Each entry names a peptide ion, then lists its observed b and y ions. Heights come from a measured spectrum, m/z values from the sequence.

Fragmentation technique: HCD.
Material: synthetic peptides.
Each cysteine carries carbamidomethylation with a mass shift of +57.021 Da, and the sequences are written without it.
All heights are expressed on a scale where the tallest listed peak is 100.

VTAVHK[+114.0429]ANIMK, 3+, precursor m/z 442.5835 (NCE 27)
147.113/8 y(1)
201.123/8 b(2)
272.160/1 b(3)
278.153/8 y(2)
391.237/2 y(3)
478.261/26 y(7) 2+
505.280/2 y(4)
527.795/14 y(8) 2+
563.313/53 y(9) 2+
576.317/6 y(5)
613.837/100 y(10) 2+
818.455/8 y(6)
955.514/6 y(7)
1054.583/1 y(8)

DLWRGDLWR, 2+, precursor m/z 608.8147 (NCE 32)
175.119/39 y(1)
229.118/4 b(2)
361.198/4 y(2)
401.720/3 y(6) 2+
415.198/1 b(3)
474.282/53 y(3)
494.759/6 y(7) 2+
521.759/1 b(8) 2+
551.301/100 y(8) 2+
571.299/6 b(4)
589.309/3 y(4)
628.320/9 b(5)
646.331/24 y(5)
743.347/49 b(6)
856.431/20 b(7)
1042.510/13 b(8)

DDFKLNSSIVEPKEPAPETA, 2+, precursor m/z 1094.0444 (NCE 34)
191.103/8 y(2)
231.061/7 b(2)
320.145/4 y(3)
378.130/15 b(3)
417.198/100 y(4)
488.235/13 y(5)
506.225/14 b(4)
585.288/62 y(6)
619.309/38 b(5)
714.330/7 y(7)
733.352/14 b(6)
801.904/4 b(14) 2+
820.384/5 b(7)
842.425/6 y(8)
850.430/9 b(15) 2+
885.949/3 b(16) 2+
905.483/3 y(17) 2+
907.416/5 b(8)
939.478/72 y(9)
979.017/5 y(18) 2+
998.997/3 b(18) 2+
1020.500/5 b(9)
1068.521/11 y(10)
1119.568/4 b(10)
1167.589/13 y(11)
1248.611/10 b(11)
1280.673/4 y(12)
1367.705/5 y(13)
1454.737/2 y(14)
1568.780/3 y(15)
1602.801/2 b(14)